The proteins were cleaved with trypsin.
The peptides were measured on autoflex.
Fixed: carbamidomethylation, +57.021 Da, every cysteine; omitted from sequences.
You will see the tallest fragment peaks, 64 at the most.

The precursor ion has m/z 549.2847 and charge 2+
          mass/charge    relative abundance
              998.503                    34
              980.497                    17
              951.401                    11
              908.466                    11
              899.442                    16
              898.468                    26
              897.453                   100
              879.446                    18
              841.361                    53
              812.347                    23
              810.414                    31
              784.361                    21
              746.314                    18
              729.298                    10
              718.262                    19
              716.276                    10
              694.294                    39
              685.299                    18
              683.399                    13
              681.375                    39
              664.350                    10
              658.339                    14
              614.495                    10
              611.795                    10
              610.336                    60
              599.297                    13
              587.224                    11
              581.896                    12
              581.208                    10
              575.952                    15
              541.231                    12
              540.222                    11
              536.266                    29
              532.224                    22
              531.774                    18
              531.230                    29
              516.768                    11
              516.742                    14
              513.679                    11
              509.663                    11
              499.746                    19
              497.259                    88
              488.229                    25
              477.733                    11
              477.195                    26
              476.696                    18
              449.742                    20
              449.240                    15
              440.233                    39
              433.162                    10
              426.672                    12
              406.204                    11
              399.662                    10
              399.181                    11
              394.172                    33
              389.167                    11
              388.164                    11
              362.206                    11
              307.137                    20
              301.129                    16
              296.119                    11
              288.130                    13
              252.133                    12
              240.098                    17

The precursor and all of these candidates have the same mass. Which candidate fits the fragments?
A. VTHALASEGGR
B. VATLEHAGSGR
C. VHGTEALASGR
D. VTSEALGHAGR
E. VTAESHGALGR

D fits best. Matched ions (b and y): 3 for A, 2 for B, 2 for C, 10 for D and 5 for E.

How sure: 0.99
Fragment assignments: y4 = 440.233, y5 = 497.259, y6 = 610.336, y7 = 681.375, y8 = 810.414, y9 = 897.453, y10 = 998.503, y10^2 = 499.746, b5 = 488.229, b7 = 658.339, y7-NH3 = 664.350, y9-H2O = 879.446, y10-H2O = 980.497, b4-H2O = 399.181, int. TSEA = 389.167
Likely also present: EQFYHSCK (2+, m/z 549.73): y3 = 394.172, y4 = 531.230, y5 = 694.294, y6 = 841.361